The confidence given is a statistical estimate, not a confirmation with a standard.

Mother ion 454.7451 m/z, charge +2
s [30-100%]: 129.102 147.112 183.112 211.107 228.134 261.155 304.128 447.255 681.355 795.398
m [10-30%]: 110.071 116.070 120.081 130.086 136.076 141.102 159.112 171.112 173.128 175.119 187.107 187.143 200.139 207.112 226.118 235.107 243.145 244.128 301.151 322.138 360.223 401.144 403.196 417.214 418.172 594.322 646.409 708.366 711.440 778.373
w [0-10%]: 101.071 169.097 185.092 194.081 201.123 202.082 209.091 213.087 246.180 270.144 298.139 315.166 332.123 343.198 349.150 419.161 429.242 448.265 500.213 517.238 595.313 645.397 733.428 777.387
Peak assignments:
ion	m/z
y1 +K	147.11
y2 +N	261.16
y3 +V	360.22
y4 +S	447.26
y5 +F	594.32
y6 +S	681.36
y7 +N	795.40
b2 +LN	228.13
b3 +S	315.17
y1-H2O	129.10
y1-NH3	130.09
y2-H2O	243.15
y2-NH3	244.13
y3-NH3	343.20
y4-H2O	429.24
y7-H2O	777.39
y7-NH3	778.37
b2-NH3	211.11
b3-NH3	298.14
a2	200.14
int(SV-CO)	159.11
int(SV-H2O)	169.10
int(SV)	187.11
int(NS)	202.08
int(SF-CO)	207.11
int(SF)	235.11
int(SVN)	301.15
int(SFS-H2O)	304.13
int(SFS)	322.14
int(NSF)	349.15
imm F	120.08
Candidate sequences:
1. LNSFSVNK [0.99]
Mods: none
Error: -0.8 ppm
Matched intensity: 67%
Bond coverage: 7 of 7
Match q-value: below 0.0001
Taxon: Drosophila melanogaster
Neutral mass: 907.476 Da

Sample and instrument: Sample: Drosophila melanogaster. Cleaved with trypsin. Acquisition details: instrument Q Exactive, fragmentation HCD.